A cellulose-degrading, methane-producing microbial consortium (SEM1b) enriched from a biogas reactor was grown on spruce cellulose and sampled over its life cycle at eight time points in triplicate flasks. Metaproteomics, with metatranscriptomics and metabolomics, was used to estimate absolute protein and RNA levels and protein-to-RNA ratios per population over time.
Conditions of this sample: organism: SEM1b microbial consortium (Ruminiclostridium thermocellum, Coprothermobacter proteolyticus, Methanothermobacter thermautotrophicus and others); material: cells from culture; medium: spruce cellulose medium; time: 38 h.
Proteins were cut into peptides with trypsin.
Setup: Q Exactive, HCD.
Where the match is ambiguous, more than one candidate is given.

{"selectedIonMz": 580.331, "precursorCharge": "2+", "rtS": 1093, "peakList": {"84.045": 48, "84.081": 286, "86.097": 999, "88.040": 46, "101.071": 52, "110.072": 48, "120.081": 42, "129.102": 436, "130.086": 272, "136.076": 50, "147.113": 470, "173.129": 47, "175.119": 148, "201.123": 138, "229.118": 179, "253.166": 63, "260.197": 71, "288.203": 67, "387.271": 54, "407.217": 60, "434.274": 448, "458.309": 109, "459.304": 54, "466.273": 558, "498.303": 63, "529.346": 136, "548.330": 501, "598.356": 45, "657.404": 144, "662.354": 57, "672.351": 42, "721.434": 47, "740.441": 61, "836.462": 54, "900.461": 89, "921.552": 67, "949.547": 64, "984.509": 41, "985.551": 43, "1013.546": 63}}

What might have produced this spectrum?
{"IDLRPAM[+15.9949]SLK": "confident, 99%"}

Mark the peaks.
86.097 is imm L/I; 466.273 is y8(2+); 548.330 is p-CH4SO(2+); 147.113 is y1; 434.274 is y8-CH4SO(2+); 129.102 is y1-H2O; 84.081 is imm K-NH3; 130.086 is y1-NH3; 229.118 is b2; 201.123 is a2; 900.461 is b8; 260.197 is y2; 949.547 is b9-CH4SO; 1013.546 is b9; 498.303 is b4; 407.217 is b7(2+); 662.354 is y6; 836.462 is b8-CH4SO; 88.040 is imm D; 598.356 is y6-CH4SO; 985.551 is a9